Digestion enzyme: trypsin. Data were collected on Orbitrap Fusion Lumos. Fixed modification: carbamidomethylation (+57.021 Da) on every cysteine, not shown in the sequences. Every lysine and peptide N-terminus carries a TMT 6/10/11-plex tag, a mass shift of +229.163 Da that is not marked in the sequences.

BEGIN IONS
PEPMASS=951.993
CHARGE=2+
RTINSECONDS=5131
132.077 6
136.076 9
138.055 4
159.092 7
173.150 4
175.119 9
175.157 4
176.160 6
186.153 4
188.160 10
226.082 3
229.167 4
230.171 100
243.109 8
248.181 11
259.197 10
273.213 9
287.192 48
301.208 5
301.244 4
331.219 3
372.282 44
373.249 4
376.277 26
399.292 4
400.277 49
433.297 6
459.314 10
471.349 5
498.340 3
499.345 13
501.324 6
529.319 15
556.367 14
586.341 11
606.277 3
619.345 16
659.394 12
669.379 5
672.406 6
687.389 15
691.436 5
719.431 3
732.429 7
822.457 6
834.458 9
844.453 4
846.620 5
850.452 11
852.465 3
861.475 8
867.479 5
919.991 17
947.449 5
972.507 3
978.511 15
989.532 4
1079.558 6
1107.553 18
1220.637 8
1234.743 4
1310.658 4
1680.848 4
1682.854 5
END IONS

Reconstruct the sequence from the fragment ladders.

Precursor (2+) at m/z 951.993: neutral mass 1901.971 Da.

Series: b; read from: N-terminus; start: a proton (1.007):
b1 287.192: +286.185 = G with the terminal +229.16
b2 400.277: +113.085 = L/I
b3 529.319: +129.042 = E
b4 586.341: +57.022 = G
b5 687.389: +101.048 = T
b6 850.452: +163.063 = Y
b7 978.511: +128.059 = Q
b8 1107.553: +129.042 = E
b9 1220.637: +113.084 = L/I
MH+ less water exceeds the last b ion by 664.33, corresponding to an unassigned stretch

Together the steps give GLEGTYQEL(664.33 Da), with each open stretch written as its mass. Each L may be isoleucine.

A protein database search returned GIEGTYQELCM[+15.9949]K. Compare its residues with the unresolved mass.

664.33 Da is C[+57.0215]M[+15.9949]K[+229.1629], whose residues add up to 664.324.
Its calculated mass is 1901.963 Da, and the precursor gives 1901.971.

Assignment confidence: 0.99
Annotated peaks: 136.076 Y immonium; 230.171 tag ion; 259.197 a1; 287.192 b1; 372.282 a2; 376.277 y1; 400.277 b2; 459.314 y2-CH4SO; 501.324 a3; 529.319 b3; 586.341 b4; 619.345 y3-CH4SO; 659.394 a5; 669.379 b5-H2O; 687.389 b5; 732.429 y4-CH4SO; 822.457 a6; 850.452 b6; 861.475 y5-CH4SO; 919.991 prec-CH4SO(2+); 978.511 b7; 989.532 y6-CH4SO; 1079.558 a8; 1107.553 b8; 1220.637 b9; 1310.658 y9-CH4SO